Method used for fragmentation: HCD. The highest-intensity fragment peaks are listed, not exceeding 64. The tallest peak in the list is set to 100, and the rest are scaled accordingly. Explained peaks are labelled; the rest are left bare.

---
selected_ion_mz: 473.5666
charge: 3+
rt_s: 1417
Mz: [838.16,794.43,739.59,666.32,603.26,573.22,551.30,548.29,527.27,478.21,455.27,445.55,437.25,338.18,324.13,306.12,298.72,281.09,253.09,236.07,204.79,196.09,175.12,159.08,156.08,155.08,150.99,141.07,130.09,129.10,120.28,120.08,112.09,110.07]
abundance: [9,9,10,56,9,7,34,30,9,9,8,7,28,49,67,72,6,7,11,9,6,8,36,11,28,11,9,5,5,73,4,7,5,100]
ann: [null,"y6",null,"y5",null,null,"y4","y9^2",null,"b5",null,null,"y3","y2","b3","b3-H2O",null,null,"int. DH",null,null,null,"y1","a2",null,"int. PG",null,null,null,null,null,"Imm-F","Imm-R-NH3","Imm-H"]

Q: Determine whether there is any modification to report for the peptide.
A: No.

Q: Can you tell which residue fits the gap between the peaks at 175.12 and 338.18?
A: Measured gap 163.06 versus residue mass 163.06: a match to tyrosine (Y).

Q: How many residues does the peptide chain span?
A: The peptide is 12 residues long.

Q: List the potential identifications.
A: ADHPGFKDNVYR
Probability: 99%

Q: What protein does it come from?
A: Tryptophan 5-hydroxylase 1 (TPH1, P17752), residues 131 to 142; the same sequence is also encoded elsewhere (other genes: 1).

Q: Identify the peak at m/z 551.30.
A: The peak at m/z 551.30 is assigned to y4, which represents the last 4 residues (NVYR), charge 1+.